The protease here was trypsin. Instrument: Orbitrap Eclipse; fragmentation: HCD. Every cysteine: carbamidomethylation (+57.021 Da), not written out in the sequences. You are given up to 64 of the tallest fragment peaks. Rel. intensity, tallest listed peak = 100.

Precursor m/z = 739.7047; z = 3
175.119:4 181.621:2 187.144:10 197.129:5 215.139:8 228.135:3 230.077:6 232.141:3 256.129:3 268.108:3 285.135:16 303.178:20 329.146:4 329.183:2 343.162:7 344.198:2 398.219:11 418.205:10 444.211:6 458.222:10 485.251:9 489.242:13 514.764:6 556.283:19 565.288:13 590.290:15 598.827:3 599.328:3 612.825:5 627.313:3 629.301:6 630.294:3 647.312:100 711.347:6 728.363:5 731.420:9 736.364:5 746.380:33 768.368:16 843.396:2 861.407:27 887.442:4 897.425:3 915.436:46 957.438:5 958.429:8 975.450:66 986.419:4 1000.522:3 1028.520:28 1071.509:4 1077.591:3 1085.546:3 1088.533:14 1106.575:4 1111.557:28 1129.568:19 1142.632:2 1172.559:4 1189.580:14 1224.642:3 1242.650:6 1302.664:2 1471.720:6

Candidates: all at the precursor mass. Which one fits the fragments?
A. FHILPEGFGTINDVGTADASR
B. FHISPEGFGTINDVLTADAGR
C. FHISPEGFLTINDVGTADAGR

FHISPEGFLTINDVGTADAGR, candidate C. Matched b and y ions stand at 3 for A, 14 for B and 27 for C.

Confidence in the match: confident, 99%
Identified fragments:
y1	175.119
y2	232.141
y3	303.178
y4	418.205
y5	489.242
y6	590.290
y7	647.312
y8	746.380
y9	861.407
y10	975.450
y11	1088.533
y12	1189.580
y13	1302.664
b2	285.135
b3	398.219
b4	485.251
b6	711.347
b7	768.368
b8	915.436
b8^2	458.222
b9	1028.520
b9^2	514.764
b10	1129.568
b10^2	565.288
b11	1242.650
b13	1471.720
b13^2	736.364
y7-H2O	629.301
y8-H2O	728.363
y9-H2O	843.396
y10-H2O	957.438
y10-NH3	958.429
y11-NH3	1071.509
y12-NH3	1172.559
b8-H2O	897.425
b10-H2O	1111.557
b10-H2O^2	556.283
b11-H2O	1224.642
b11-H2O^2	612.825
a8	887.442
a9	1000.522
int LT-CO	187.144
int LT-H2O	197.129
int LT	215.139
int IN	228.135
int ND	230.077
int NDV	329.146
int TIN	329.183
int IND	343.162
int TIND	444.211